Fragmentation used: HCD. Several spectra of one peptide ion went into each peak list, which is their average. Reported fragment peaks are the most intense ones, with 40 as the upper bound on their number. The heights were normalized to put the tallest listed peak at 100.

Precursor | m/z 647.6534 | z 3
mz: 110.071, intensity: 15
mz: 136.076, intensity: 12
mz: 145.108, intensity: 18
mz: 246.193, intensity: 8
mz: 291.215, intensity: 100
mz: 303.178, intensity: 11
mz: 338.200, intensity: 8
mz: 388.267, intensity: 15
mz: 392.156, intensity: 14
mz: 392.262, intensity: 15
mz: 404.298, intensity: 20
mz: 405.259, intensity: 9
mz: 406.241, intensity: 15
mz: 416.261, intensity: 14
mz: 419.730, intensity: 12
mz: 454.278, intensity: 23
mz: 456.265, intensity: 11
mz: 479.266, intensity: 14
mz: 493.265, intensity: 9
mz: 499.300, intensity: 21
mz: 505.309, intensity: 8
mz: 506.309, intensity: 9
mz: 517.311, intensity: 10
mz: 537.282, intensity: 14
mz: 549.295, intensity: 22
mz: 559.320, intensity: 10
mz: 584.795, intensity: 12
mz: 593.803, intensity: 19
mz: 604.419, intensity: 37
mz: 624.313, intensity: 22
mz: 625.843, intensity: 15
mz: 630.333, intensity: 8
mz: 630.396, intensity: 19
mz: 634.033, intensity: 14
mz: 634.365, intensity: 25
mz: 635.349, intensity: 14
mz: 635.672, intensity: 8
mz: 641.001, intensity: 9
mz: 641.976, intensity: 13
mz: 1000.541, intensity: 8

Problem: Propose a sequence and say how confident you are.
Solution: [iTRAQ4plex]-EK[iTRAQ4plex]EYFSNMSMDK[iTRAQ4plex]
How sure: 99%

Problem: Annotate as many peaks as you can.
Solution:
291.22	y1
624.31	y4
593.80	b7 2+
145.11	whole tag
406.24	y2
537.28	y3
641.98	p-NH3 3+
136.08	imm. Y
419.73	b4 2+
584.80	b7-H2O 2+
493.27	b5 2+
338.20	b3 2+

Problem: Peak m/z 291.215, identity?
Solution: The annotation at m/z 291.215 is y1, which stands for the last residue (K), charge 1+.

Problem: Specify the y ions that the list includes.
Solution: y1, y2, y3 and y4.

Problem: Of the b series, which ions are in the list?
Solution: b3, b4, b5 and b7.